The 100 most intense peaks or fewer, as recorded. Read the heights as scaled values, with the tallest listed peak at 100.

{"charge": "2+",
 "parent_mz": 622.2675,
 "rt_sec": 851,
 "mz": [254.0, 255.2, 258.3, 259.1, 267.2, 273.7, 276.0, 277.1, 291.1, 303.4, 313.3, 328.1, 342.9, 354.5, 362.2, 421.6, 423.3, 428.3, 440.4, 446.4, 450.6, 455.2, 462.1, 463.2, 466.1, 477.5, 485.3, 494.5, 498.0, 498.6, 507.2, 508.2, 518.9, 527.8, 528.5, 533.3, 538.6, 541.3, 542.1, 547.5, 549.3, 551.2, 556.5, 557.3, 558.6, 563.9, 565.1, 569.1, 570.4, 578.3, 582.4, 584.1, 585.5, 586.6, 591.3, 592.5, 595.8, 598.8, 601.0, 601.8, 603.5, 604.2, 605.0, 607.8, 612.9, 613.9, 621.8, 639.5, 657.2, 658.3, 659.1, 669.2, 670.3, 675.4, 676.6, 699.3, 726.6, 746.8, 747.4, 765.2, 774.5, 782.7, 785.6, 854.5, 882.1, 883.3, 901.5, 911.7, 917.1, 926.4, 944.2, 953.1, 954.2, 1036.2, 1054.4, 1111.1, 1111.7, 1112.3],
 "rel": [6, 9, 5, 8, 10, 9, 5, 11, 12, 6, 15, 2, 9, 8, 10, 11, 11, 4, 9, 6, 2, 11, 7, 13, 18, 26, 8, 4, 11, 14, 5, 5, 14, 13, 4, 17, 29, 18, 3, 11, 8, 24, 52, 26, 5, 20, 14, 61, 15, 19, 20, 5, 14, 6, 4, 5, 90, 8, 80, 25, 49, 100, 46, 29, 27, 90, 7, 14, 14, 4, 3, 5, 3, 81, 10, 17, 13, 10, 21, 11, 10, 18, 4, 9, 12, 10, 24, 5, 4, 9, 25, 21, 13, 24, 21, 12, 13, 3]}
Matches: {"GSHTDAPDTATGN": "99%"}
Calculated mass: 1242.5113 Da | Explained intensity: 20% | Bonds covered: 8 of 12 | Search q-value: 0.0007 | Protein: Rabankyrin-5 (ANKFY1, Q9P2R3) | Organism: Homo sapiens | Observed mass: 1242.520 Da | Cleavage: one end was not made by the enzyme | Residues whose order the peaks leave open: G1-D5
Peak assignments:
y3: 291.1
y4: 362.2
y5: 463.2
y6: 578.3
y7: 675.4
b5: 498.0
b6: 569.1
b9: 882.1
b11: 1054.4
b12^2: 556.5
b6-18: 551.2
a3: 254.0
y7 iso1: 676.6

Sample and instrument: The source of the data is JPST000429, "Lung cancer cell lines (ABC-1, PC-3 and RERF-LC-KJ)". The sample comes from Homo sapiens. Sample conditions: strain: RERF-LC-KJ; material: cells; health: lung adenocarcinoma. For digestion, trypsin was used. The instrument in this experiment was LTQ Orbitrap; ions were fragmented by CID. MS2 resolution: low (0.5 m/z tolerance).